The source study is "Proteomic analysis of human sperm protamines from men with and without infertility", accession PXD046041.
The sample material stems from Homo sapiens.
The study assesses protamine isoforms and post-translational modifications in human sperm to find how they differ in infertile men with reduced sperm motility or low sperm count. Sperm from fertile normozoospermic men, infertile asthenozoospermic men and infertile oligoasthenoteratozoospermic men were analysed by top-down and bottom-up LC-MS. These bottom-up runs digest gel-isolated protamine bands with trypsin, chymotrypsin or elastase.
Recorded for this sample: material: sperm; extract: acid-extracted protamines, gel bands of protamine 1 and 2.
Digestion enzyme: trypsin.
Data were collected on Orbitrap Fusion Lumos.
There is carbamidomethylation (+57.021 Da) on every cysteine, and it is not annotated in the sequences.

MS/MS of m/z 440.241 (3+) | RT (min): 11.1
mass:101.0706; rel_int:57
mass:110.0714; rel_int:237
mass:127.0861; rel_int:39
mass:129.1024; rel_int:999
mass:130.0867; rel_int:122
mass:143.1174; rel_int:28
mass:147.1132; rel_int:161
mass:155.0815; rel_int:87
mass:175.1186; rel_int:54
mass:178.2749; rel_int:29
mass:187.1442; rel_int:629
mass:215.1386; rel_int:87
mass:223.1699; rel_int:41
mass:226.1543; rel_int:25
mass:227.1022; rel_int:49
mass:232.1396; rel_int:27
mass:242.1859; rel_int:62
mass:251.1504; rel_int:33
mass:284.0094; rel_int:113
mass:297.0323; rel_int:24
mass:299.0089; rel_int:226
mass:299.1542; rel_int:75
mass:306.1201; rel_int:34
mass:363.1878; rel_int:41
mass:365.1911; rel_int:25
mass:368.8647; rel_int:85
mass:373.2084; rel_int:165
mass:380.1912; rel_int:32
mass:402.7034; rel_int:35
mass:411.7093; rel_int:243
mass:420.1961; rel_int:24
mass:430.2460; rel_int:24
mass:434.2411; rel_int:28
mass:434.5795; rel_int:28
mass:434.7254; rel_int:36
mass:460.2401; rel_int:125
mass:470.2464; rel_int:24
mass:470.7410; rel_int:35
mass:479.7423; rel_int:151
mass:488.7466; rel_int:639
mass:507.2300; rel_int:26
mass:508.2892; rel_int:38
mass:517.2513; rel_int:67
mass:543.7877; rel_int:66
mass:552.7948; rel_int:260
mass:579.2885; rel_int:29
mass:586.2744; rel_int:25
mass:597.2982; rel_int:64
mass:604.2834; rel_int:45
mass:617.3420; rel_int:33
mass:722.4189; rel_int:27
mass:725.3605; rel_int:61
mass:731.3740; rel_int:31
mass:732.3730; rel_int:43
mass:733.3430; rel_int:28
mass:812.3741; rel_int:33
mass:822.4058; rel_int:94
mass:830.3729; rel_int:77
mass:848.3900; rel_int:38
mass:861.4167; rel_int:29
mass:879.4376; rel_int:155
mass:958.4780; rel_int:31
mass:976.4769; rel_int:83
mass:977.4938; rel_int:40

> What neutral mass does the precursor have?
That works out to 1317.701 Da: (m/z − 1.00728) × 3.

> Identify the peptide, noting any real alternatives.
TLKPGPGAHSPEK - 0.99

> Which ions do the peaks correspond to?
110.07 imm(H), 127.09 PG-CO internal, 129.10 y1-H2O, 130.09 y1-NH3, 147.11 y1, 155.08 PG internal, 187.14 a2, 215.14 b2, 226.15 KP internal, 227.10 PE internal, 242.19 LK internal, 299.15 y5++, 363.19 y7++, 368.86 y11+++, 373.21 y3, 380.19 PGPGA internal, 402.70 y8-H2O++, 411.71 y8++, 430.25 b9++, 434.24 parent-H2O+++, 434.58 parent-H2O+++ iso1, 460.24 y4, 479.74 y10-H2O++, 488.75 y10++, 517.25 PGPGAH internal, 543.79 y11-H2O++, 552.79 y11++, 579.29 y5-H2O, 597.30 y5, 722.42 b8, 725.36 y7, 822.41 y8, 861.42 y9-H2O, 879.44 y9, 958.48 y10-H2O, 976.48 y10